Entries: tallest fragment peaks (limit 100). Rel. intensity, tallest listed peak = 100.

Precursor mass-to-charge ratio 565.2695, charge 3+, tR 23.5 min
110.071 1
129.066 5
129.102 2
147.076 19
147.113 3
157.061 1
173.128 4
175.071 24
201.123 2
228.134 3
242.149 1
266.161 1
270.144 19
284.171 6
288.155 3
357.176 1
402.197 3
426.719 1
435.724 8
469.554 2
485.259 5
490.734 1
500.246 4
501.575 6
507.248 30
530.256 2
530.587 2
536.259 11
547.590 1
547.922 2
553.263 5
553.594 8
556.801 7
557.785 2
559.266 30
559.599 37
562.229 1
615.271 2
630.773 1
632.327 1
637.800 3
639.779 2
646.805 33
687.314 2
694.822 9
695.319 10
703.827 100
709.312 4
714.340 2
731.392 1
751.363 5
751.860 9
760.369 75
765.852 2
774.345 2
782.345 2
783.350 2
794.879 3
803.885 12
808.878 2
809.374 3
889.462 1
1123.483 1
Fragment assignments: 147.113 -> y1 +K; 284.171 -> y2 +H; 500.246 -> y4 +SE; 615.271 -> y5 +D; 714.340 -> y6 +V; 435.724 -> y7²⁺ +R; 485.259 -> y8²⁺ +V; 646.805 -> y10²⁺ +C[Carbamidomethyl]Y; 703.827 -> y11²⁺ +N; 469.554 -> y11³⁺; 760.369 -> y12²⁺ +L; 507.248 -> y12³⁺; 803.885 -> y13²⁺ +S; 536.259 -> y13³⁺; 175.071 -> b2 +SS; 288.155 -> b3 +L; 402.197 -> b4 +N; 562.229 -> b5 +C[Carbamidomethyl]; 490.734 -> b8²⁺ +YVR; 774.345 -> b13²⁺; 129.102 -> y1-H2O; 266.161 -> y2-H2O; 426.719 -> y7-H2O²⁺; 557.785 -> y9-H2O²⁺; 637.800 -> y10-H2O²⁺; 694.822 -> y11-H2O²⁺; 695.319 -> y11-NH3²⁺; 751.363 -> y12-H2O²⁺; 751.860 -> y12-NH3²⁺; 794.879 -> y13-H2O²⁺; 157.061 -> b2-H2O; 270.144 -> b3-H2O; 147.076 -> a2; 559.266 -> precursor-H2O³⁺; 559.599 -> precursor-NH3³⁺; 173.128 -> int SL-CO; 201.123 -> int SL; 228.134 -> int LN; 110.071 -> imm(H)
Likeliest peptide: SSLNC[Carbamidomethyl]YVRVDSEHK, 99%
Modifications: carbamidomethylation on C5 | Calculated monoisotopic mass: 1692.7890 Da

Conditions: Sample details: run type: standard. Precursors were fragmented using HCD. These are synthetic peptides, not a digest.